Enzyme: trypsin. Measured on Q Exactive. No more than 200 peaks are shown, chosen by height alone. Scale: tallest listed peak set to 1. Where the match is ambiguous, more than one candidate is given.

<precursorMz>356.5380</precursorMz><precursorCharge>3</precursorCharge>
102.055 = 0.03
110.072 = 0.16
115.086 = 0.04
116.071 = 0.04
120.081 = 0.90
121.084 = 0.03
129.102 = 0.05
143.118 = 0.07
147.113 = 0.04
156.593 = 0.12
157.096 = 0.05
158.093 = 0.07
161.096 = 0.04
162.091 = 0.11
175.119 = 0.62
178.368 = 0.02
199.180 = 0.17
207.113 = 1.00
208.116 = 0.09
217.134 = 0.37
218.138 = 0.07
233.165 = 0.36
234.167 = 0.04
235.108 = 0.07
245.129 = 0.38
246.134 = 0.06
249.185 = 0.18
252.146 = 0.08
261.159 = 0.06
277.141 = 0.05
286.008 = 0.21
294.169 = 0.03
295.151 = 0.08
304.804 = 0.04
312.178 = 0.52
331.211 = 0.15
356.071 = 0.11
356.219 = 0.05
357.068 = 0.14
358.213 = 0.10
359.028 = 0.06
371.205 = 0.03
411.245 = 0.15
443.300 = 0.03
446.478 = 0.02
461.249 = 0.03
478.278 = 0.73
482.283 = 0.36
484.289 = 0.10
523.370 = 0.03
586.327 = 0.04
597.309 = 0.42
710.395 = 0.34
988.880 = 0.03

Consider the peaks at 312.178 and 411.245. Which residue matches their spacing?
Measured gap 99.067 versus residue mass 99.068: a match to valine (V).

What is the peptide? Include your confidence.
PFIIDAVHR, confident

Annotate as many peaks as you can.
110.07 = imm(H); 120.08 = imm(F); 121.08 = imm(F)+i; 156.59 = y2^2; 157.10 = y2^2+i; 158.09 = y1-NH3; 175.12 = y1; 217.13 = a2; 218.14 = a2+i; 233.17 = int(FI-CO); 234.17 = int(FI-CO)+i; 245.13 = b2; 246.13 = b2+i; 261.16 = int(FI); 294.17 = y2-H2O; 295.15 = y2-NH3; 312.18 = y2; 358.21 = b3; 411.25 = y3; 482.28 = y4; 586.33 = b5; 597.31 = y5; 710.40 = y6

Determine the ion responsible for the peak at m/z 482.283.
m/z 482.283 is y4: the last 4 residues (AVHR), charge 1+.

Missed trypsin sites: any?
None present.